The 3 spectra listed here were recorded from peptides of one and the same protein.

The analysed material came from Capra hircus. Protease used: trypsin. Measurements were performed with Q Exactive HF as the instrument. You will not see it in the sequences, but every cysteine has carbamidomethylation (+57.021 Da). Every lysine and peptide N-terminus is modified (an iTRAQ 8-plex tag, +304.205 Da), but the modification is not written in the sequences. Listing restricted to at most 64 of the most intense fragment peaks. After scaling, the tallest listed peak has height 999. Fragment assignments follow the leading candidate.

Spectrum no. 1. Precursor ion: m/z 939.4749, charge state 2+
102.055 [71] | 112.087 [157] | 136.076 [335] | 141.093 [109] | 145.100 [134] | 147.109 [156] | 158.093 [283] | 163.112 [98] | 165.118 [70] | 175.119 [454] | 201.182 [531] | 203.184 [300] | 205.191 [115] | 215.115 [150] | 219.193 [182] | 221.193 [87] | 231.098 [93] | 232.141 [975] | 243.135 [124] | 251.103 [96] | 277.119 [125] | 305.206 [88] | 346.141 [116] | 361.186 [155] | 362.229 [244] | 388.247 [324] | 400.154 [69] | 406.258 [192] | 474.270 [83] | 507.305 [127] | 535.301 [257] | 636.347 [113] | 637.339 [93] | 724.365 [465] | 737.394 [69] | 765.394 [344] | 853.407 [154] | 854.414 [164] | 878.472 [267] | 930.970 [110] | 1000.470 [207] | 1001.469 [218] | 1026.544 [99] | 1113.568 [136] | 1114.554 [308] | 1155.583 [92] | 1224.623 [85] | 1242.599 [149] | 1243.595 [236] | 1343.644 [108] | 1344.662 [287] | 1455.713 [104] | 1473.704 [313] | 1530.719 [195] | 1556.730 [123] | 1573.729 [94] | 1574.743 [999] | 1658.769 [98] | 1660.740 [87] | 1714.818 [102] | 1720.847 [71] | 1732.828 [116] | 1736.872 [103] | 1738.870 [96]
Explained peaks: imm. E at 102.055 | imm. R-17 at 112.087 | imm. Y at 136.076 | y1-17 at 158.093 | y1 at 175.119 | y2-17 at 215.115 | internal ET at 231.098 | y2 at 232.141 | internal EL at 243.135 | internal SY at 251.103 | internal FE at 277.119 | y3 at 361.186 | b1 at 406.258 | y4 at 474.270 | a2 at 507.305 | b2 at 535.301 | b3 at 636.347 | y5 at 637.339 | y6 at 724.365 | b4 at 765.394 | y7 at 853.407 | y7 M+1 at 854.414 | b5 at 878.472 | precursor-17^2 at 930.970 | y8 at 1000.470 | y8 M+1 at 1001.469 | y9 at 1113.568 | y10 at 1242.599 | y11 at 1343.644
Top hit: TETELFESYIEGR
Probability: 99%

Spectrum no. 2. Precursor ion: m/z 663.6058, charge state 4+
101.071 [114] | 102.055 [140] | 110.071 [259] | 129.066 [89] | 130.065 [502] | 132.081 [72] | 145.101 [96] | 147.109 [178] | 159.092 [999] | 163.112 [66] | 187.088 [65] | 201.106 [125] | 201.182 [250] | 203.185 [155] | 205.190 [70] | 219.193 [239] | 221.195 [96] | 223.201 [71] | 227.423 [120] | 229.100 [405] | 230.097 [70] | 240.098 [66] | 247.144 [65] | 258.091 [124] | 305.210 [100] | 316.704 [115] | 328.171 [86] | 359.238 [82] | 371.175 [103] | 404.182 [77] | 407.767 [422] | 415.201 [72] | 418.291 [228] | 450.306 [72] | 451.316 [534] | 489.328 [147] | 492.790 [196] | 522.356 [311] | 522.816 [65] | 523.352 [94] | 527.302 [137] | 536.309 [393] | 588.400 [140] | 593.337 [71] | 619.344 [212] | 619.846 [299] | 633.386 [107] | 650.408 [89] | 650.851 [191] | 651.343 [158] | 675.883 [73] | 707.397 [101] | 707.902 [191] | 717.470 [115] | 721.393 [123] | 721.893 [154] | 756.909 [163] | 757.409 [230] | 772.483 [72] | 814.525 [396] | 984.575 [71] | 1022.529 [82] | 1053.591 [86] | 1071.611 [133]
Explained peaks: imm. Q at 101.071 | imm. E at 102.055 | imm. H at 110.071 | imm. W at 159.092 | whole tag at 305.210 | internal PCL at 371.175 | b1 at 418.291 | y1 at 451.316 | b2 at 489.328 | b7^2 at 492.790 | y2 at 522.356 | b8-18^2 at 527.302 | b8^2 at 536.309 | b3 at 588.400 | y3-17 at 633.386 | y3 at 650.408 | b11^2 at 721.393 | b11^2 M+1 at 721.893 | b12^2 at 756.909 | b12^2 M+1 at 757.409 | b5-18 at 772.483 | b7 at 984.575 | b8-18 at 1053.591 | b8 at 1071.611
Top hit: LAVTTHGSPCLAWSSEQAK
Probability: 99%

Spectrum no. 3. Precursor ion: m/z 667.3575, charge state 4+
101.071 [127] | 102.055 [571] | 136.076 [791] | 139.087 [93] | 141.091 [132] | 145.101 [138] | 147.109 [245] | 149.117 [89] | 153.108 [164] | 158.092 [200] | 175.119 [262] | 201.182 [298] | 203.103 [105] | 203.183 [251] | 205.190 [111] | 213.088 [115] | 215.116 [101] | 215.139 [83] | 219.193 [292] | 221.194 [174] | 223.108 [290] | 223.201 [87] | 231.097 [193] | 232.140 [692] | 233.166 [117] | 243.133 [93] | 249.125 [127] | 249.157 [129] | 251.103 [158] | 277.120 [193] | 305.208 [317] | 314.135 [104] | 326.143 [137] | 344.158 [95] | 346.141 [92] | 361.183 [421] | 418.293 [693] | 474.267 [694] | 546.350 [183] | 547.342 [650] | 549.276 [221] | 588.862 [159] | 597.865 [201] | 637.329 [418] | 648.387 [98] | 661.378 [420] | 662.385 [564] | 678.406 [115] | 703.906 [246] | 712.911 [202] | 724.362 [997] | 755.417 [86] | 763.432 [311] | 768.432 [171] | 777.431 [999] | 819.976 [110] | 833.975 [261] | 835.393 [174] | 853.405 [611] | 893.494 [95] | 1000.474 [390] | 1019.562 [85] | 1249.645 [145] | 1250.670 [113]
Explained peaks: imm. Q at 101.071 | imm. E at 102.055 | imm. Y at 136.076 | y1-17 at 158.092 | y1 at 175.119 | internal TE-28 at 203.103 | internal TE-18 at 213.088 | y2-17 at 215.116 | internal EL-28 at 215.139 | internal SY-28 at 223.108 | internal TE at 231.097 | y2 at 232.140 | internal EL at 243.133 | internal FE-28 at 249.125 | internal SY at 251.103 | internal FE at 277.120 | y3-17 at 344.158 | y3 at 361.183 | b1 at 418.293 | y4 at 474.267 | b2 at 546.350 | b4^2 at 547.342 | b5-18^2 at 588.862 | b5^2 at 597.865 | y5 at 637.329 | b3 at 661.378 | b6^2 at 662.385 | b7-18^2 at 703.906 | b7^2 at 712.911 | y6 at 724.362 | b8-18^2 at 768.432 | b8^2 at 777.431 | b9^2 at 833.975 | y7-18 at 835.393 | y7 at 853.405 | y8 at 1000.474
Top hit: LQDKTETELFESYIEGR
Probability: 99%

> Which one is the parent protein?
Prothrombin (F2, A0A452FX21).

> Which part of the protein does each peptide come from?
LAVTTHGSPCLAWSSEQAK (226-244), LQDKTETELFESYIEGR (348-364), TETELFESYIEGR (352-364).

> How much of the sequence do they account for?
36/623 residues (6%).